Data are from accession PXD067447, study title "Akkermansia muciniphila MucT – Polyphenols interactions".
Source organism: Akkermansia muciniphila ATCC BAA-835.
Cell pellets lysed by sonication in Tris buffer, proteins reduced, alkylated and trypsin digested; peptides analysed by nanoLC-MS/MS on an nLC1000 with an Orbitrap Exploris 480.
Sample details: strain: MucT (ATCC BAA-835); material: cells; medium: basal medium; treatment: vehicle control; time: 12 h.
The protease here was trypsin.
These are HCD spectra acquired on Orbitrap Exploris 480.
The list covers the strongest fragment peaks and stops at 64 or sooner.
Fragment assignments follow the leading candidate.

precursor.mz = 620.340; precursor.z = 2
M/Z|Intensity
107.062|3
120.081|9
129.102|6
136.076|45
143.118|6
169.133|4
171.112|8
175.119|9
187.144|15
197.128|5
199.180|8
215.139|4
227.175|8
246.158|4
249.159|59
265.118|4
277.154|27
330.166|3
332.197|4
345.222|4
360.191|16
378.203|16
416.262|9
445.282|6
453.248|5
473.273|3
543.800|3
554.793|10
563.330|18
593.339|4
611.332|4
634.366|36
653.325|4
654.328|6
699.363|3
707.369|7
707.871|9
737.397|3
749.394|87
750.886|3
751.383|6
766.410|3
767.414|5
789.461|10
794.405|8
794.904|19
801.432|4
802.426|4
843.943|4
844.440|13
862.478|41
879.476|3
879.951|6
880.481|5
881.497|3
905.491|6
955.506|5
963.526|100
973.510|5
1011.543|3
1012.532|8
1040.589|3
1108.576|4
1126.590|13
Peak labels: 120.081: Imm-F; 136.076: Imm-Y; 143.118: int AV-CO; 171.112: int AV; 175.119: y1; 187.144: int TI-CO; 197.128: int TI-H2O; 215.139: int TI; 246.158: y2; 249.159: a2; 265.118: int YT; 277.154: b2; 330.166: int TID; 345.222: y3; 360.191: b3-H2O; 378.203: b3; 416.262: y4; 473.273: b4-H2O; 554.793: y10-H2O++; 563.330: y5; 611.332: parent-H2O++; 634.366: y6; 749.394: y7; 862.478: y8; 963.526: y9; 1108.576: y10-H2O; 1126.590: y10
Best candidate: LYTIDAFAVAR 99%
PTMs: none
Monoisotopic mass: 1238.6659 Da
Cleavages seen: 10 of 10
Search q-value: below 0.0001
Protein match: Pyruvate flavodoxin/ferredoxin oxidoreductase domain protein (Amuc_0799, B2UQ98)
Protein positions: 553-563
Species: Akkermansia muciniphila
Neutral mass: 1238.665 Da
Order not fixed by the main ion series: none